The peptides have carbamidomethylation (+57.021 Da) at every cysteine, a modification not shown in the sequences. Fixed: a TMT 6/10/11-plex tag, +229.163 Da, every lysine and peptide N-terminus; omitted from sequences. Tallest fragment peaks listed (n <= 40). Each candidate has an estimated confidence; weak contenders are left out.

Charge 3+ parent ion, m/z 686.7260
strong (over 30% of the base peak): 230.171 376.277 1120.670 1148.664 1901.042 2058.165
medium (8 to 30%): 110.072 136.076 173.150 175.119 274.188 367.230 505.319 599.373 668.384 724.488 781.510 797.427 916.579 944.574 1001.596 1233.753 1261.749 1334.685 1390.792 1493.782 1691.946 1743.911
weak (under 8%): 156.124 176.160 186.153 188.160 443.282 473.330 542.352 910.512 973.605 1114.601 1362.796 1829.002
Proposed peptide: HKGYGFIEYEK (confidence 99%)
Error: +0.4 ppm
Matched intensity: 75%
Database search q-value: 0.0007
Taxon: Homo sapiens
Precursor neutral mass: 2057.156 Da
Order not fixed by the main ion series: none
Peak labels: 110.072 -> imm(H) | 136.076 -> imm(Y) | 230.171 -> intact tag | 367.230 -> b1 | 376.277 -> y1 | 505.319 -> y2 | 668.384 -> y3 | 724.488 -> b2 | 781.510 -> b3 | 797.427 -> y4 | 910.512 -> y5 | 916.579 -> a4 | 944.574 -> b4 | 973.605 -> a5 | 1001.596 -> b5 | 1114.601 -> y7 | 1120.670 -> a6 | 1148.664 -> b6 | 1233.753 -> a7 | 1261.749 -> b7 | 1334.685 -> y9 | 1362.796 -> a8 | 1390.792 -> b8 | 1691.946 -> y10 | 2058.165 -> p

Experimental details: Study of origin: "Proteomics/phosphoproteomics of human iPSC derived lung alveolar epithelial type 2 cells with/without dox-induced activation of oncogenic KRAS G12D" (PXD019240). The biological material was derived from Homo sapiens. Digestion enzyme: trypsin. The peptides were measured on Q Exactive HF-X. Fragment m/z values are singly charged equivalents where a charge could be assigned, and as recorded otherwise.